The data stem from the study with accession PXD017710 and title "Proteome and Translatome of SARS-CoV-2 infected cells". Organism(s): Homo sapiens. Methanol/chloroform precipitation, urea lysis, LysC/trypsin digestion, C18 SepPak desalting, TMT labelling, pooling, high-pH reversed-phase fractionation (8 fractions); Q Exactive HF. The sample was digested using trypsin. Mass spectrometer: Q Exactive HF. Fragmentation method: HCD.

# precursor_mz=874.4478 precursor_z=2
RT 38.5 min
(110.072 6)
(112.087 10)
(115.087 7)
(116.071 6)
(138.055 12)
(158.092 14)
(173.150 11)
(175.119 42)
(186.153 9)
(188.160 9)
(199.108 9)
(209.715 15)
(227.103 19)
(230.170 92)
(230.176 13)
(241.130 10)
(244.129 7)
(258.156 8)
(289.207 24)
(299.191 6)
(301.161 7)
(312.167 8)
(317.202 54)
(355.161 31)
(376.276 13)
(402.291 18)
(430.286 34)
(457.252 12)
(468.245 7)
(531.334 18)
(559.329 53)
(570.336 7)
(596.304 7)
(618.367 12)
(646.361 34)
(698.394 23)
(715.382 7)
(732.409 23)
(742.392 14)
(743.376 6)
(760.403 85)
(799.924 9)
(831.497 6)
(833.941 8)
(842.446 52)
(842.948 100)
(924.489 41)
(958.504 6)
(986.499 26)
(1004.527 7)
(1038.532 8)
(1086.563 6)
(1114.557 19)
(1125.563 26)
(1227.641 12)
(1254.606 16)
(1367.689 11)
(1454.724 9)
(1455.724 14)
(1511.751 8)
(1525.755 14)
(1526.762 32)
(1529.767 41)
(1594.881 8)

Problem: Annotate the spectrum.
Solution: 175.119 y_1 +R, 317.202 b_1 +(tmt)-S, 430.286 b_2 +L, 559.329 b_3 +E, 646.361 b_4 +S, 760.403 b_5 +N, 986.499 b_7 +PE, 1114.557 b_8 +Q, 1227.641 b_9 +L, 158.092 y_1-NH3, 258.156 y_2-CH4SO, 457.252 y_4-CH4SO, 570.336 y_5-CH4SO, 698.394 y_6-CH4SO, 924.489 y_8-CH4SO, 1038.532 y_9-CH4SO, 1125.563 y_10-CH4SO, 1254.606 y_11-CH4SO, 1367.689 y_12-CH4SO, 742.392 b_5-H2O, 743.376 b_5-NH3, 289.207 a_1, 402.291 a_2, 531.334 a_3, 618.367 a_4, 732.409 a_5, 958.504 a_7, 1086.563 a_8, 842.446 precursor-CH4SO²⁺, 355.161 internal-PEQ, 468.245 internal-PEQL, 596.304 internal-PEQLQ, 112.087 immonium R-NH3, 230.170 cleaved tag, 842.948 precursor-CH4SO²⁺+i

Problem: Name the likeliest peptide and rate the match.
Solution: (tmt)-SLESNPEQLQAM(ox)R
Estimated confidence: high
Alternatives: none

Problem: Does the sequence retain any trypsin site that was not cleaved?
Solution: None were missed.

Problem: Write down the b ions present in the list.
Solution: b1, b2, b3, b4, b5, b7, b8 and b9.

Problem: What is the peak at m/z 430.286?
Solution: m/z 430.286: b_2, the first 2 residues (SL), charge 1+.